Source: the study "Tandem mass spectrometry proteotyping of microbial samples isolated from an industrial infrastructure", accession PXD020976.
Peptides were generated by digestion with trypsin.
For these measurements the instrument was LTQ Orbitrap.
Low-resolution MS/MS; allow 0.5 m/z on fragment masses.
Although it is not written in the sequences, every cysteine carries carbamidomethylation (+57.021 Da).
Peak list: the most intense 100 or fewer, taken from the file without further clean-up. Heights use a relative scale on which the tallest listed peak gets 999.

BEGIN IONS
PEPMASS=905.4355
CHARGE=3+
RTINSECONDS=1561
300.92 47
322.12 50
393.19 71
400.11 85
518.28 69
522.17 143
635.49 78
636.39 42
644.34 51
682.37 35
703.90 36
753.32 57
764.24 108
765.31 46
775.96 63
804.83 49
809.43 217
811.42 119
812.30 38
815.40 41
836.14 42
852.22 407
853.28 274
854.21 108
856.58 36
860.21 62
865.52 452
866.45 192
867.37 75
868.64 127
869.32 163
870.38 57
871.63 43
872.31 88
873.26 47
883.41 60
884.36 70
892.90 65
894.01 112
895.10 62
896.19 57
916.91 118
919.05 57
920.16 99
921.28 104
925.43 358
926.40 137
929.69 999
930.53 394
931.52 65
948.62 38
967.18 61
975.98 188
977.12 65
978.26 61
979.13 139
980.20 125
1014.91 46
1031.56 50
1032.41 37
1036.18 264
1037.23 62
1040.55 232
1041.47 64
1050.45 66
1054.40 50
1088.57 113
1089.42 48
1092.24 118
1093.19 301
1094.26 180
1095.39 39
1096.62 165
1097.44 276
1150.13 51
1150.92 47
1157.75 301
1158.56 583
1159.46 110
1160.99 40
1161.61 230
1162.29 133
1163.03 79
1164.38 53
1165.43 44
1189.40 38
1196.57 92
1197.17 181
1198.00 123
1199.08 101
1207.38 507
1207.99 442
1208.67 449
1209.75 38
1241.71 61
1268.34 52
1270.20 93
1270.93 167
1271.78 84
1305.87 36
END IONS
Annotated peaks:
300.92: b2
322.12: y2
393.19: y3
400.11: b3
522.17: y4
644.34: b5
764.24: y6
765.31: y6 M+1
775.96: b13 2+
811.42: b14 2+
865.52: y7
866.45: y7 M+1
869.32: y15 2+ or b15 2+
919.05: y16 2+
925.43: b16 2+
975.98: b17 2+
1036.18: y18 2+
1040.55: b18 2+
1097.44: b19 2+
1157.75: y20 2+
1161.61: b20 2+
1197.17: b21 2+
1207.38: y21 2+
1270.93: b22 2+
Proposed peptide: NWVMIPHVTNNDEADITELEAFR
Certainty: 99%
Modified residues: none
Molecular formula: C119H180N32O39S
Calculated mass: 2713.2806 Da
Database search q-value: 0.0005
Residues whose order the peaks leave open: N1-W2, M4-I5, P6-H7, V8-E13, D15-I16